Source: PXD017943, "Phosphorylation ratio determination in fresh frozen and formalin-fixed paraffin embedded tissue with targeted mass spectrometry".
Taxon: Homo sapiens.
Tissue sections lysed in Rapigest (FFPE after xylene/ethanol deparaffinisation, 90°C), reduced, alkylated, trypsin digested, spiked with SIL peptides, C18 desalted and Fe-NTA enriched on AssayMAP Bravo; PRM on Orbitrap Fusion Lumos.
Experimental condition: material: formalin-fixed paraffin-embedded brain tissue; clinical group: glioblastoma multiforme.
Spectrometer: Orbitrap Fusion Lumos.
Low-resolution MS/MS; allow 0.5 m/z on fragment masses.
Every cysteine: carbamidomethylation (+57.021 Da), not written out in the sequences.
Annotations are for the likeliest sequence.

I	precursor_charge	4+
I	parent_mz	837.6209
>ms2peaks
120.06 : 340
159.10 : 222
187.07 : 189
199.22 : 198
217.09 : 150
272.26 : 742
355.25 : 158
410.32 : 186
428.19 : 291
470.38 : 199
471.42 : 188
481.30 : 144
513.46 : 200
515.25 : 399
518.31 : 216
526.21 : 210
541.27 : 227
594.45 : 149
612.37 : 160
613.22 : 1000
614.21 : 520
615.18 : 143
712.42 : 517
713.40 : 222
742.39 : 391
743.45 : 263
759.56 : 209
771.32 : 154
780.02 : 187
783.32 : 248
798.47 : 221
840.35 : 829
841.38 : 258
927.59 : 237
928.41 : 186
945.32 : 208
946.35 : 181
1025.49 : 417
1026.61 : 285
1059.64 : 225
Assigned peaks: nothing assigned
Best candidate: unidentified
Precursor neutral mass: 3346.454 Da